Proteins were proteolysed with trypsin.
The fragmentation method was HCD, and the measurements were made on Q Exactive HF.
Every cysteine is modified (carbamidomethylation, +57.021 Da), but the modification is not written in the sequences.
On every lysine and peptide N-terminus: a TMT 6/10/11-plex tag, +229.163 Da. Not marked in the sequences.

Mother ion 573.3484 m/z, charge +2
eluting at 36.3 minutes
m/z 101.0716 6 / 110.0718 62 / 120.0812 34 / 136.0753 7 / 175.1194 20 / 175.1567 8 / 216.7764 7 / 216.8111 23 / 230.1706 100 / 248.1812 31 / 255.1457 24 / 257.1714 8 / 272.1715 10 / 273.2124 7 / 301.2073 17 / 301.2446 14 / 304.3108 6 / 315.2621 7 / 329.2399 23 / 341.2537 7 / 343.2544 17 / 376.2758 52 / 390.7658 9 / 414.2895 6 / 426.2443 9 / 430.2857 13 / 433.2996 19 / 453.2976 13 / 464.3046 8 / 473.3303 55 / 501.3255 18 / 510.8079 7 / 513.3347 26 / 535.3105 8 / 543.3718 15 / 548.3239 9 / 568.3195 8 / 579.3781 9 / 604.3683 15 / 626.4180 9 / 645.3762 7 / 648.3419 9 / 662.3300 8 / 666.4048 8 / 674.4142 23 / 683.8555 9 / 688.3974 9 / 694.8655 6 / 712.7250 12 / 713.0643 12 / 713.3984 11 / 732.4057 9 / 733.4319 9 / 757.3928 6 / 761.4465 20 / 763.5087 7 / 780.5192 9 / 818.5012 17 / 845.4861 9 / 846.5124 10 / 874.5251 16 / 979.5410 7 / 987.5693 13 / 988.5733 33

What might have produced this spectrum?
  AISPYLPR, near certain

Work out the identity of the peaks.
136.08 immonium Y; 175.12 y1; 230.17 tag ion; 255.15 y2-NH3; 272.17 y2; 273.21 a1; 301.21 b1; 414.29 b2; 473.33 a3; 501.33 b3; 548.32 y4; 645.38 y5; 732.41 y6; 761.45 b5; 845.49 y7; 874.53 b6

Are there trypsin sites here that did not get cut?
None present.

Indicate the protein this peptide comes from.
Vacuolar protein sorting-associated protein 41 homolog (Vps41, A0A8I5ZWM9), residues 460 to 467; it is shared, with other genes numbering 1.

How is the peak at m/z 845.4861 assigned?
The peak at m/z 845.4861 belongs to y7, i.e. the last 7 residues (ISPYLPR), charge 1+.

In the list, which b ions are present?
b1, b2, b3, b5 and b6.